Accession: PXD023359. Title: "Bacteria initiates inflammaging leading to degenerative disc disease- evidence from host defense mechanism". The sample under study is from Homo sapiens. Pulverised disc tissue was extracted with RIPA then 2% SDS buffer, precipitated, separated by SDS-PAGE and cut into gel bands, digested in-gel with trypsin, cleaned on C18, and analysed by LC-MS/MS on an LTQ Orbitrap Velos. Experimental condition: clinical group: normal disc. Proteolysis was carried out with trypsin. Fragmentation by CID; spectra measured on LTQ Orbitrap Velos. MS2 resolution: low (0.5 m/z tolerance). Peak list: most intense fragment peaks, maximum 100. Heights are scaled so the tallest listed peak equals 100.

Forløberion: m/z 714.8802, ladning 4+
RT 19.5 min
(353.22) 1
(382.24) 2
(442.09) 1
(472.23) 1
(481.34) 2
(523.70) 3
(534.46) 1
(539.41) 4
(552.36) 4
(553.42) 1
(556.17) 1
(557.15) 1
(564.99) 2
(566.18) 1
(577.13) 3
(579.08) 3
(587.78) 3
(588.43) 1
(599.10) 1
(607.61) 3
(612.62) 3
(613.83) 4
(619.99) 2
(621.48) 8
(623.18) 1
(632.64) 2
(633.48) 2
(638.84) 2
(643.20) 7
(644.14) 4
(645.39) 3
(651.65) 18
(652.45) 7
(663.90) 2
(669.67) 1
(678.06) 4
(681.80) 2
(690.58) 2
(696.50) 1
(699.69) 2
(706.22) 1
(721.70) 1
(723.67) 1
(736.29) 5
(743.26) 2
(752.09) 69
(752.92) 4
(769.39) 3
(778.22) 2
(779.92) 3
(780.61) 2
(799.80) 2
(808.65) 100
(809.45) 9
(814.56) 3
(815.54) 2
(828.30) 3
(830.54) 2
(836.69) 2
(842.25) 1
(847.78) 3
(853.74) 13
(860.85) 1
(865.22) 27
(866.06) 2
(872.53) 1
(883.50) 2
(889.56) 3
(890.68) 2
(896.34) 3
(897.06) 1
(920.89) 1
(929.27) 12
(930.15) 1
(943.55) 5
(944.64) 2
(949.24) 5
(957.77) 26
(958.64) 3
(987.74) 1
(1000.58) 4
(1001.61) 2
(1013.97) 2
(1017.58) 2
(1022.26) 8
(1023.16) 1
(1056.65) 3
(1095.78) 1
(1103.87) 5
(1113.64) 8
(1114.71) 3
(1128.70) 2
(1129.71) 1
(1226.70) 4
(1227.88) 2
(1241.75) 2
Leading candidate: GLKPGVVYEGQLISIQQYGH[+57.0215]QEVTR
Estimated confidence: likely, 70%
Competing matches: GLKPGVVYEGQLISIQQYGHQE[+57.0215]VTR (unlikely, 5%)
These differ only in where the modification sits.
Measured neutral mass: 2855.492 Da
Ion assignments, taking the likeliest candidate: y12^2 752.09 | y13^2 808.65 | y14^2 865.22 | y15^2 929.27 | y16^2 957.77 | y17^2 1022.26 | y22^3 853.74 | b6 552.36 | b8 814.56 | b9 943.55 | b10 1000.58 | b11 1128.70 | b12^2 621.48 | b13^2 678.06 | b15^2 778.22 | b7 or y10^2 651.65 | b6 isotope 553.42 | b8 isotope 815.54 | b9 isotope 944.64 | b10 isotope 1001.61 | b11 isotope 1129.71